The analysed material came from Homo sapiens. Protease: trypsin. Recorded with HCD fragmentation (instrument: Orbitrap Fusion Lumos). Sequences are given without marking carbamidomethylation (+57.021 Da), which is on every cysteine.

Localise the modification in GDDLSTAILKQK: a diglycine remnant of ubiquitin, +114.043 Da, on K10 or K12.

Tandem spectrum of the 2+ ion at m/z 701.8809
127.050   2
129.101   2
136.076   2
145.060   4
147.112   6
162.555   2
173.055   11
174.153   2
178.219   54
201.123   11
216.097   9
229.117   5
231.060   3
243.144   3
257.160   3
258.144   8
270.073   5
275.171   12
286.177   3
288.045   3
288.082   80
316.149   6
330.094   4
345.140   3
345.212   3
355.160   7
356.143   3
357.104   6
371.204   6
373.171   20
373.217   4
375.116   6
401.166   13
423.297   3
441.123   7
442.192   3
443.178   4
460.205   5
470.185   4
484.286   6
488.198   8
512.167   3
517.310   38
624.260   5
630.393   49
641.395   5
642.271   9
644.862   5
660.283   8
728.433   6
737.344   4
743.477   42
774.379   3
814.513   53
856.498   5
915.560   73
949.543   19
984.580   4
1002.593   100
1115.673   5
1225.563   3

Assigned site K10: GDDLSTAILK(+114.04)QK. The modification must be on K10, not on K12, to fit y1+ at 147.112 and y2+ at 275.171.

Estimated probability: 0.99
Identified fragments:
129.101: y1-H2O+
145.060: a2+
147.112: y1+
173.055: b2+
201.123: int. LS
229.117: int. DL
231.060: int. DD
257.160: y2-H2O+
258.144: y2-NH3+
270.073: b3-H2O+
275.171: y2+
286.177: int. TAI
288.082: b3+
316.149: int. DLS
371.204: int. K(+114.04)Q
373.171: a4+
401.166: b4+
460.205: a5+
470.185: b5-H2O+
484.286: int. LK(+114.04)Q
488.198: b5+
517.310: y3+
630.393: y4+
642.271: b7-H2O+
660.283: b7+
743.477: y5+
814.513: y6+
915.560: y7+
984.580: y8-H2O+
1002.593: y8+
1115.673: y9+